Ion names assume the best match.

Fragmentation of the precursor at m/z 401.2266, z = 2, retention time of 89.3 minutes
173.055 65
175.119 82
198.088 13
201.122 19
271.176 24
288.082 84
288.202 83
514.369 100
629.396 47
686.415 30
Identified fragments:
175.119,y1 +R
288.202,y2 +L
514.369,y4 +II
629.396,y5 +D
686.415,y6 +G
173.055,b2 +DG
288.082,b3 +D
271.176,y2-NH3
Rank 1: DGDIILR
Certainty: 99%
Next best: none
Elemental formula: C34H60N10O12
Precursor error: -0.7 ppm
Intensity explained: 94%
Backbone bonds with an ion: 5 of 6
Precursor neutral mass: 800.439 Da

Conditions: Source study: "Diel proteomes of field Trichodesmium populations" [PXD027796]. Sample details: organism: Trichodesmium; material: colonies of mixed morphology; setting: open ocean surface, subtropical Atlantic; extract: SDS protein extract, tryptic digest. Proteins were cut into peptides with trypsin. The instrument was Q Exactive HF.